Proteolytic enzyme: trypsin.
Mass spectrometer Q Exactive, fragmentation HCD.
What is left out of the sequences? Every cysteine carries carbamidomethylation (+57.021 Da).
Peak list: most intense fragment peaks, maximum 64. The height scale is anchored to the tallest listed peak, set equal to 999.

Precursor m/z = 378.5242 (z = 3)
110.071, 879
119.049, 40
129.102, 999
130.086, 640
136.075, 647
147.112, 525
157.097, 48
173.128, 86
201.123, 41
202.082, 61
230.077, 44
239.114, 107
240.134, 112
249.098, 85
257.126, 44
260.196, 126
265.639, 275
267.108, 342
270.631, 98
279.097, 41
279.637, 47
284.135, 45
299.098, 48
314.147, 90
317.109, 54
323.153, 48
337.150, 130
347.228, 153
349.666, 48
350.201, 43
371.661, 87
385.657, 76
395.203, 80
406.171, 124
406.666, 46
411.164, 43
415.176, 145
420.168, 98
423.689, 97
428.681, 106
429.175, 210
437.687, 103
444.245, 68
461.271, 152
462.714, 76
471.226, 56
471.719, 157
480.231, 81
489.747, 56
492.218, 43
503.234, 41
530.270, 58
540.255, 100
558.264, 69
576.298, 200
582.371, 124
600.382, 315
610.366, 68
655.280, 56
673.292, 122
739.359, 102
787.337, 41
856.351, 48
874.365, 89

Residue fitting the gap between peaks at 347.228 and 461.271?
Gap of 114.043 observed, consistent with residue mass 114.043 for asparagine (N).

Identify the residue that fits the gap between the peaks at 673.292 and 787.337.
For a gap of 114.045, the match is asparagine (N), with residue mass 114.043.

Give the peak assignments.
129.10 = y1-H2O, 130.09 = y1-NH3, 147.11 = y1, 240.13 = b2-H2O, 337.15 = b5^2+, 347.23 = y3, 385.66 = b6-NH3^2+, 444.25 = y4-NH3, 461.27 = y4, 503.23 = y8^2+, 655.28 = b5-H2O, 673.29 = b5, 787.34 = b6

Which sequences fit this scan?
KEDWNNVTK
Certainty: 0.98